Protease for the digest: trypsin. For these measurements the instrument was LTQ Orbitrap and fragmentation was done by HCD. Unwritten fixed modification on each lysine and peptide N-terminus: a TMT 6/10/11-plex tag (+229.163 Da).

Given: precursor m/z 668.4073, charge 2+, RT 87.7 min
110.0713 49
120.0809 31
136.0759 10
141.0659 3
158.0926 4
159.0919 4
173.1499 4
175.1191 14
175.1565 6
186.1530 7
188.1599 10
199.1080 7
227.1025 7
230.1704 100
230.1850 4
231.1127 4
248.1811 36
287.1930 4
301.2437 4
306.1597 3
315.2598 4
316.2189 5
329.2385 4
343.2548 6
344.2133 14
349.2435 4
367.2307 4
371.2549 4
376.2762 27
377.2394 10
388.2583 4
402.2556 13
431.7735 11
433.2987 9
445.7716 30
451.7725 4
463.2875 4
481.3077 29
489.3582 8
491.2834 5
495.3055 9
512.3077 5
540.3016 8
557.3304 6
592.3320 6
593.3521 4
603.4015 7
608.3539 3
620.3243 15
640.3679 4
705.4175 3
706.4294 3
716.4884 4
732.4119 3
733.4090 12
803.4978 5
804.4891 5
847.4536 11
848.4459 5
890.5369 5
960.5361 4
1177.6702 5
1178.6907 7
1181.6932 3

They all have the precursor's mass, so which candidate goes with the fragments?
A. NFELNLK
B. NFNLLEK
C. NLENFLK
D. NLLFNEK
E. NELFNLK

Best fit: A
Matches among the b and y ions: 10 for A, 4 for B, 5 for C, 3 for D and 7 for E.

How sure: 98%
Interpreted peaks: 376.2762 y1, 489.3582 y2, 603.4015 y3, 716.4884 y4, 344.2133 b1, 491.2834 b2, 620.3243 b3, 733.4090 b4, 847.4536 b5, 960.5361 b6, 316.2189 a1, 463.2875 a2, 592.3320 a3, 705.4175 a4, 120.0809 immonium F, 230.1704 cleaved tag